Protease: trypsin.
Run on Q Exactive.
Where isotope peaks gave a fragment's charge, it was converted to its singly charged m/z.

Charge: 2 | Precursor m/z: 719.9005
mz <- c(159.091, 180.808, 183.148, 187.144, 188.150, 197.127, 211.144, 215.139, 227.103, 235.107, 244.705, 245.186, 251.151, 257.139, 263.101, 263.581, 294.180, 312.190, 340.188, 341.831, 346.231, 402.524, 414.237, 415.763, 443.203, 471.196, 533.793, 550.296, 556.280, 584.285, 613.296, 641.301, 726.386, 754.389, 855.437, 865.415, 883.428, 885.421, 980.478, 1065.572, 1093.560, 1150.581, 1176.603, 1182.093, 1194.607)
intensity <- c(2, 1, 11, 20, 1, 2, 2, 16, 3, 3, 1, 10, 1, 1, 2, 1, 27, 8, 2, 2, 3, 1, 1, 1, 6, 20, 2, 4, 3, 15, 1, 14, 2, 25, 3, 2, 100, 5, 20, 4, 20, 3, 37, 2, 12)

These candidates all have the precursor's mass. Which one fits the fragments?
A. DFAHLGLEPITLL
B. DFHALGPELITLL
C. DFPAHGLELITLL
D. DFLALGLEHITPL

A (DFAHLGLEPITLL). b and y ions matched to peaks: 11 for A, 9 for B, 6 for C and 1 for D.

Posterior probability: 99%
Marked peaks:
183.148  PI-CO internal
187.144  IT-CO internal
197.127  IT-H2O internal
211.144  PI internal
215.139  IT internal
227.103  EP internal
235.107  a2
245.186  y2
251.151  HL internal
263.101  b2
294.180  PIT-H2O internal
312.190  PIT internal
346.231  y3
443.203  a4
471.196  b4
584.285  b5
641.301  b6
726.386  a7
754.389  b7
855.437  a8
865.415  b8-H2O
883.428  b8
980.478  b9
1065.572  a10
1093.560  b10
1176.603  b11-H2O
1194.607  b11